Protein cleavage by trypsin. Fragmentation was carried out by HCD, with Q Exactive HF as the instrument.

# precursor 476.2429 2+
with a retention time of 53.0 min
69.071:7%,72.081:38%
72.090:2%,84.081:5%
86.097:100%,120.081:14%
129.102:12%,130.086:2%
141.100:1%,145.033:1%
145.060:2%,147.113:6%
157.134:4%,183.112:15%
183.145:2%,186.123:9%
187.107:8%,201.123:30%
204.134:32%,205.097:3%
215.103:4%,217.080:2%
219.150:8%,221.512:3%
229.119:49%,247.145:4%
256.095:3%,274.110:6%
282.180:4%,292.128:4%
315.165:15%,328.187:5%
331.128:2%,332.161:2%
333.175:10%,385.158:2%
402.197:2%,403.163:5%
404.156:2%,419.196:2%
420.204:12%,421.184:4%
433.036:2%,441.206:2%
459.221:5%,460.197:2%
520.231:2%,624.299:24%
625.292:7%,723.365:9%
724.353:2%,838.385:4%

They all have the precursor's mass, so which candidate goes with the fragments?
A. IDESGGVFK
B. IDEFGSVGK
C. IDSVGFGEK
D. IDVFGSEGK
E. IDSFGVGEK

IDVFGSEGK, labeled D. Count the b and y ions that match: 4 for A, 5 for B, 5 for C, 9 for D and 6 for E.

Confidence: 99%
Labelled peaks: V immonium (72.08) | K-NH3 immonium (84.08) | L/I immonium (86.10) | F immonium (120.08) | y1-H2O (129.10) | y1-NH3 (130.09) | int GS (145.06) | y1 (147.11) | y2-H2O (186.12) | y2-NH3 (187.11) | a2 (201.12) | y2 (204.13) | int FG (205.10) | int DV (215.10) | int SE (217.08) | int VF-CO (219.15) | b2 (229.12) | int VF (247.15) | int FGS (292.13) | y3-H2O (315.17) | b3 (328.19) | y3 (333.18) | y4-H2O (402.20) | y4 (420.20) | y5-H2O (459.22) | y5-NH3 (460.20) | y6 (624.30) | y7 (723.37) | y8 (838.39)